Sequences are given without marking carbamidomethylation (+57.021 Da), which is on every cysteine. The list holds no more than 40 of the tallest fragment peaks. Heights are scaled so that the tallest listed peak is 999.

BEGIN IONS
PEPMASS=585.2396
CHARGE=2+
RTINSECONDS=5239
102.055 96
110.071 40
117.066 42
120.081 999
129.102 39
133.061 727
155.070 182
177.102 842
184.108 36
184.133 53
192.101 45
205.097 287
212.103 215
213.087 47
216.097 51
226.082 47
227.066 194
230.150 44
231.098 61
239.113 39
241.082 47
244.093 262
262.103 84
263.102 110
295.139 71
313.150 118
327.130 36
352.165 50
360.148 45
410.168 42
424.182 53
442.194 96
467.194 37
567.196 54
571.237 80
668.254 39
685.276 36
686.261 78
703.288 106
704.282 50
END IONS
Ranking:
- GFFDPNTEEN (0.99)
PTMs: none | Formula: C51H68N12O20 | Mass error: -2.3 ppm | Cleavages seen: 5 of 9 | Observed mass: 1168.465 Da
Assignments:
- immonium F, 120.081
- a2, 177.102
- y1, 133.061
- b2, 205.097
- y2-H2O, 244.093
- PN internal, 212.103
- PNT internal, 313.150
- FD internal, 263.102
- y6, 703.288
- immonium E, 102.055
- PNTE internal, 442.194
- y2, 262.103
- PNTEE internal, 571.237
- y6-NH3, 686.261
- PNT-H2O internal, 295.139
- TE internal, 231.098
- NT internal, 216.097
- b3, 352.165
- DP internal, 213.087
- FFD internal, 410.168
- b4, 467.194
- y6-H2O, 685.276
- PN-CO internal, 184.108
- DPN internal, 327.130

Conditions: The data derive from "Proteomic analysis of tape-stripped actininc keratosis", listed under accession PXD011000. Species of origin: Homo sapiens. Tape-stripped stratum corneum; RapiGest extraction with sonication and heating, TCEP reduction, iodoacetamide alkylation, trypsin digestion, Oasis HLB desalting; label-free LC-MS/MS on Q Exactive. The sample: material: tape-stripped skin stratum corneum; clinical group: normal skin. Proteins were cut into peptides with trypsin. Instrument = Q Exactive; fragmentation = HCD.